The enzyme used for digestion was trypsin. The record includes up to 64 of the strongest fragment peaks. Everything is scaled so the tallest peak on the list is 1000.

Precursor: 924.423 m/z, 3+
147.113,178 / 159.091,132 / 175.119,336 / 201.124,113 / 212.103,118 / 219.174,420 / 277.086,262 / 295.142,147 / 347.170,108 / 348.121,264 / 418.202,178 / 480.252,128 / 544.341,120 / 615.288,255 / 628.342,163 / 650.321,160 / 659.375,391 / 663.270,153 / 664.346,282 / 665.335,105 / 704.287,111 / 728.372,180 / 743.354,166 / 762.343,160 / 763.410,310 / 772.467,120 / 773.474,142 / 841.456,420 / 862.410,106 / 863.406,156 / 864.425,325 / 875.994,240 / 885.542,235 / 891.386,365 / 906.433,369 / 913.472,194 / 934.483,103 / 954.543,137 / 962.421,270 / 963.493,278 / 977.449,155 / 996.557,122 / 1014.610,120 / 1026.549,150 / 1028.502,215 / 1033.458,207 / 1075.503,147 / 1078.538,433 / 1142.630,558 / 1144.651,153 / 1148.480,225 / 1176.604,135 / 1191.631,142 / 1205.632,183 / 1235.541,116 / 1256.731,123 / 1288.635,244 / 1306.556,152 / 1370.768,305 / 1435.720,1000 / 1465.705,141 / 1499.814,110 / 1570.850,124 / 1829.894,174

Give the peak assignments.
1078.538 (y10); 891.386 (b7); 175.119 (y1); 763.410 (y7); 664.346 (y6); 962.421 (b8); 1148.480 (b10); 1033.458 (b9); 418.202 (y4); 762.343 (b6); 663.270 (b5); 1306.556 (b12); 1191.631 (y11); 1465.705 (y14); 1235.541 (b11); 347.170 (y3)

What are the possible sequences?
REDFDVEAADSAGNCLDSLVFVAGDR 99%

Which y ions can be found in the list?
y1, y3, y4, y6, y7, y10, y11 and y14.

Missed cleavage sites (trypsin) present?
missed=1; after R1.